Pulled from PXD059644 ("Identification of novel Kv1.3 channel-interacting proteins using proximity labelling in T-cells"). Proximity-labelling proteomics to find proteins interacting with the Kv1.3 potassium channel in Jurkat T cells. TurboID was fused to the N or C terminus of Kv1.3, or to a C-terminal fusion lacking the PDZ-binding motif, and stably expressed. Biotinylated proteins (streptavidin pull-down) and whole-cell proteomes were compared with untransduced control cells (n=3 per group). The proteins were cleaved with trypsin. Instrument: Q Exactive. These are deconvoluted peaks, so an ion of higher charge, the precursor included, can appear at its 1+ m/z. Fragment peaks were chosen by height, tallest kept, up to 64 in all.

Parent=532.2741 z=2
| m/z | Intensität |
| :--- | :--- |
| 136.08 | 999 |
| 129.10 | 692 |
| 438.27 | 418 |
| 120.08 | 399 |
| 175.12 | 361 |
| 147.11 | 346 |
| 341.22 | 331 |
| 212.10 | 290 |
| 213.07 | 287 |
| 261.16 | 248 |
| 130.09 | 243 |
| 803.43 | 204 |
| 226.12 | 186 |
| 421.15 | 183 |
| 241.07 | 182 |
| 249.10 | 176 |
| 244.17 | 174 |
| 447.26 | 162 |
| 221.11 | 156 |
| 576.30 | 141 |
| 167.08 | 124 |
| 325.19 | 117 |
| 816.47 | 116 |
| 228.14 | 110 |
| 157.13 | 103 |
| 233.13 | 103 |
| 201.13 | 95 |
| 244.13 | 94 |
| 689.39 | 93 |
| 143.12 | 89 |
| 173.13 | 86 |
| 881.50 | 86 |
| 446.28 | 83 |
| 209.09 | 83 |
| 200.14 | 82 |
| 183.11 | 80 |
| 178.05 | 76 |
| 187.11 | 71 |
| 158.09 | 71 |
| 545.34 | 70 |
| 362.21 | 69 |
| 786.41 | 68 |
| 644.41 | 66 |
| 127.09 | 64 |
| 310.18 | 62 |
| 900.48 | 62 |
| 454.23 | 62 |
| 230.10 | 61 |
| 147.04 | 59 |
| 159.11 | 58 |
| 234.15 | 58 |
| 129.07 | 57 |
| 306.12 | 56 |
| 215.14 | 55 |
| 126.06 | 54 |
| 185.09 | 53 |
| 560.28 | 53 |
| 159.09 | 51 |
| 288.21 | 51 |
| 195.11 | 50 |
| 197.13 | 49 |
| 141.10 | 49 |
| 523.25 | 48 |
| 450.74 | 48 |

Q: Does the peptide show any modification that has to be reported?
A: No reportable modification.

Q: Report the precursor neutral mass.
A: It comes to 1062.534 Da, via (m/z − 1.00728) × 2.

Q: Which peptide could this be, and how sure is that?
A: YPNLESVNK (confidence 99%)

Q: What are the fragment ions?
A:
  136.08 immonium Y
  129.10 y1-18
  147.11 y1
  261.16 y2
  130.09 y1-17
  803.43 y7
  447.26 y4
  576.30 y5
  325.19 int(PNL)
  233.13 a2
  244.13 y2-17
  689.39 y6
  786.41 y7-17
  900.48 y8
  454.23 int(PNLE)
  450.74 y8(2+)

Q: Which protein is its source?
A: Erbin (ERBIN, Q96RT1), residues 813 to 821.